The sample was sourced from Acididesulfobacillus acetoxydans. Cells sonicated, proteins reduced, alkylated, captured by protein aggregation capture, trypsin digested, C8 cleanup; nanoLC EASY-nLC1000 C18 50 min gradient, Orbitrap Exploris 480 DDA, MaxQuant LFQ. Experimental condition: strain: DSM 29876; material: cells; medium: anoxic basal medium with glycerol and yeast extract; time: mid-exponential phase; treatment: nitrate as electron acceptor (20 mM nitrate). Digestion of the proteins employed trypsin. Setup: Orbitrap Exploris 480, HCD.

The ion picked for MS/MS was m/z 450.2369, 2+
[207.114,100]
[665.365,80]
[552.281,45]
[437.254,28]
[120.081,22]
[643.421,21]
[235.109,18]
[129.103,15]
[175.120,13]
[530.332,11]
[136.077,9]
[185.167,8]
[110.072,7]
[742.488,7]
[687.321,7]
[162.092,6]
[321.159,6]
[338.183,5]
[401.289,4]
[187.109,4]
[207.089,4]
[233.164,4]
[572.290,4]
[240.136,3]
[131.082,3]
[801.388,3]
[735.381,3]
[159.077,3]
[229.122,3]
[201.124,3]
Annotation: y1+ +R = 175.120 | y2+ +Y = 338.183 | y3+ +V = 437.254 | y4+ +D = 552.281 | y5+ +L = 665.365 | b2+ +SF = 235.109 | y2-NH3+ = 321.159 | a2+ = 207.114 | int LD-CO = 201.124 | int LD = 229.122 | immonium F = 120.081 | immonium Y = 136.077
Suggested sequence: SFLDVYR
Est. probability: 99%
Alternatives: none in contention
Modifications: none; Chemical formula: C42H62N10O12; Theoretical neutral mass: 898.4549 Da; Mass error: +4.9 ppm; Backbone bonds with an ion: 5 of 6; From protein: Flavin-dependent thymidylate synthase (thyX, A0A8S0WLM2); Location: 166-172; Taxon: Acididesulfobacillus acetoxydans; Precursor neutral mass: 898.459 Da